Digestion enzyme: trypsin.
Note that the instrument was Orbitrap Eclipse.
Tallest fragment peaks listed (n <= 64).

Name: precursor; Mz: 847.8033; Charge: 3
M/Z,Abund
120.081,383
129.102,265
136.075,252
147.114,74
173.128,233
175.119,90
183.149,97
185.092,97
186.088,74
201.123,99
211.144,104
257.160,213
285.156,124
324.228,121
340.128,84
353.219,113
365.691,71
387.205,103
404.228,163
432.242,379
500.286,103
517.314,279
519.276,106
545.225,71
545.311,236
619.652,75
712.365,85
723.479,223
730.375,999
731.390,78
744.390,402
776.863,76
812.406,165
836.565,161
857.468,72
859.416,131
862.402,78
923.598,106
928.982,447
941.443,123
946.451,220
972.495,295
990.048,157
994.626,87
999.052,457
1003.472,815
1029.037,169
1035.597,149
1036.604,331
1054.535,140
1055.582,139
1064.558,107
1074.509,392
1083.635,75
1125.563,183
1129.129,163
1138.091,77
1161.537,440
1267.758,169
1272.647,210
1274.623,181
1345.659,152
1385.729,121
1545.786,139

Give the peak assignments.
730.38  y7
1003.47  y10
999.05  y20^2
1161.54  y12
1074.51  y11
120.08  imm(F)
432.24  y4
517.31  a6
129.10  y1-18
545.31  b6
173.13  internal SL-28
946.45  y9
257.16  a4
1274.62  y13
1129.13  y22^2
990.05  y20-18^2
1345.66  y14
1545.79  y16
1055.58  b22^2
859.42  y8
285.16  b4
324.23  internal LPI
519.28  y5
211.14  internal LP
201.12  internal SL
183.15  internal LP-28
185.09  internal SP
712.37  y7-18
147.11  y1
186.09  b3
365.69  y7^2

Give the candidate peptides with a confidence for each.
{"AGGVFLPIIKSLALSAGSEPNSPTSK": "very strong"}

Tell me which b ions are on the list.
b3, b4, b6 and b22.

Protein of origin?
Cytochrome P450-dit2 (KIW84_015703, A0A9D5H125, Pisum sativum), residues 233 to 258 (other genes whose proteins hold it: 1).